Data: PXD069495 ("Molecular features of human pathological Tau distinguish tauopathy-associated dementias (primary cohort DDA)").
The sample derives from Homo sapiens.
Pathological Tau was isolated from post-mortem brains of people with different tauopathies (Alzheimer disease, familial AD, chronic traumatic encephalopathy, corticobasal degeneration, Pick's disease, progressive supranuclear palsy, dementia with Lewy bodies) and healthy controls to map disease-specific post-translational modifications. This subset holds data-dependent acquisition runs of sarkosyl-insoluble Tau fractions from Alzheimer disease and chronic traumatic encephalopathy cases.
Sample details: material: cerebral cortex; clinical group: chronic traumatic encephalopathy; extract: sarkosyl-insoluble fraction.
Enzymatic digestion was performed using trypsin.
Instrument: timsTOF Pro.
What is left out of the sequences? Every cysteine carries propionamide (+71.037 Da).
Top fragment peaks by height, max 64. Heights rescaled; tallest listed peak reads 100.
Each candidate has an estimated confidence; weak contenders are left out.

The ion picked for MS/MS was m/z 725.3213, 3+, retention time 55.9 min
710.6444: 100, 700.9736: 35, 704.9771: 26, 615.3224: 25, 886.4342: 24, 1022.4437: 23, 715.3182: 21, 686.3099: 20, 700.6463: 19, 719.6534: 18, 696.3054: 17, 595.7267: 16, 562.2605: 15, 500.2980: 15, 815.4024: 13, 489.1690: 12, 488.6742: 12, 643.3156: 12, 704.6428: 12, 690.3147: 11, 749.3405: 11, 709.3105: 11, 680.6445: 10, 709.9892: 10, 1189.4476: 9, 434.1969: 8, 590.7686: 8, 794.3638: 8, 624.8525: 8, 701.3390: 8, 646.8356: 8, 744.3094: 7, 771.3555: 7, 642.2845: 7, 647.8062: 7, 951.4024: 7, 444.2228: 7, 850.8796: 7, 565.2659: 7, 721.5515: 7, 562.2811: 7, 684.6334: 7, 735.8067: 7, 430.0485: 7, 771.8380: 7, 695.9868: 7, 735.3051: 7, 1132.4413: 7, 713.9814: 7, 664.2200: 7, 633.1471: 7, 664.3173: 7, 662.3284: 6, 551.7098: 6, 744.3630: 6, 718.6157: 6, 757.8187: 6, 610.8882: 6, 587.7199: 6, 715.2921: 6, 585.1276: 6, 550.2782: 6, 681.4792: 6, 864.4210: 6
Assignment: RGTGGVDTAAVGGVFDVSNADR + an iron(III) ion in place of three protons (+52.911 Da) (site open)
How sure: 40%
Fragment matches:
y5 562.2605
y8++ 488.6742
y10 1132.4413
y11 1189.4476
b7 643.3156
b8 744.3630
b9 815.4024
b10 886.4342
b13++ 550.2782
y15-NH3++ 757.8187
a7 615.3224
p-NH3+++ 719.6534